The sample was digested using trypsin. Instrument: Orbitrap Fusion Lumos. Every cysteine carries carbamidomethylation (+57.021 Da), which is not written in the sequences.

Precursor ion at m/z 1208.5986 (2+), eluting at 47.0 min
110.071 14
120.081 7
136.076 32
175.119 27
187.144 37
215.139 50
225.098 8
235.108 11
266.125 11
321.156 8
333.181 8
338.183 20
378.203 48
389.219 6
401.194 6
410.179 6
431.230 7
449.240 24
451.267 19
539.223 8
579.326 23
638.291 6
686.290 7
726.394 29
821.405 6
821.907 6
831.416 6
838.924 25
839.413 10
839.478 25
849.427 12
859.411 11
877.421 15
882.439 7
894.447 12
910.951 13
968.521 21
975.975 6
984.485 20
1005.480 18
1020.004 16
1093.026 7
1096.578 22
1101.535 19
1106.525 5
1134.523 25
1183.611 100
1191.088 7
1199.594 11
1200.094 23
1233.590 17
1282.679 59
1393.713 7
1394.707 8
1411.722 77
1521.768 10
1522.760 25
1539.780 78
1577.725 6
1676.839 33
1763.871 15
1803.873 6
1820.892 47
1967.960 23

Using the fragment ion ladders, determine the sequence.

Precursor m/z 1208.5986, charge 2+, neutral mass 2415.183 Da.

The y-ion series, read from the C-terminus, with a start of 19.018 (water plus a proton):
y1 175.119: +156.101 = R
y2 338.183: +163.064 = Y
y3 451.267: +113.084 = L/I
y4 579.326: +128.059 = Q
y5 726.394: +147.068 = F
y6 839.478: +113.084 = L/I
y7 968.521: +129.043 = E
y8 1096.578: +128.057 = Q
y9 1183.611: +87.033 = S
y10 1282.679: +99.068 = V
y11 1411.722: +129.043 = E
y12 1539.780: +128.058 = Q
y13 1676.839: +137.059 = H
y14 1763.871: +87.032 = S
y15 1820.892: +57.021 = G
y16 1967.960: +147.068 = F
Delta mass, final y ion to intact peptide (MH+): 448.23 = an open gap

b series, N-terminal residue first, counted from a proton (1.007):
b2 215.139: +214.132 = a gap that could be L/I + T
b3 378.203: +163.064 = Y
b4 449.240: +71.037 = A
b? 877.421: +428.181 = an open gap
b? 1005.480: +128.059 = Q
b? 1134.523: +129.043 = E
b? 1233.590: +99.067 = V
b? 1577.725: +344.135 = an open gap

Partial sequence: [gap 214.132]YAFGSHQEVSQELFQLYR. I and L are not distinguished.

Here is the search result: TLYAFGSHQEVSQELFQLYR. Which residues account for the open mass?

214.132 = TL (calculated 214.132)
Its calculated mass is 2415.186 Da, and the precursor gives 2415.183.

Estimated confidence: near certain
Assignments: 110.071 = immonium H | 120.081 = immonium F | 136.076 = immonium Y | 175.119 = y1 | 187.144 = a2 | 215.139 = b2 | 225.098 = int SH | 235.108 = int YA | 266.125 = int HQ | 321.156 = y2-NH3 | 338.183 = y2 | 378.203 = b3 | 389.219 = int LFQ | 410.179 = int GSHQ | 431.230 = b4-H2O | 449.240 = b4 | 451.267 = y3 | 579.326 = y4 | 726.394 = y5 | 838.924 = y13++ | 839.478 = y6 | 849.427 = a8 | 859.411 = b8-H2O | 877.421 = b8 | 882.439 = y14++ | 910.951 = y15++ | 968.521 = y7 | 975.975 = y16-NH3++ | 984.485 = y16++ | 1005.480 = b9 | 1020.004 = y17++ | 1093.026 = y18-NH3++ | 1096.578 = y8 | 1101.535 = y18++ | 1106.525 = a10 | 1134.523 = b10 | 1183.611 = y9 | 1199.594 = prec-H2O++ | 1200.094 = prec-NH3++ | 1233.590 = b11 | 1282.679 = y10 | 1393.713 = y11-H2O | 1394.707 = y11-NH3 | 1411.722 = y11 | 1521.768 = y12-H2O | 1522.760 = y12-NH3 | 1539.780 = y12 | 1577.725 = b14 | 1676.839 = y13 | 1763.871 = y14 | 1803.873 = y15-NH3 | 1820.892 = y15 | 1967.960 = y16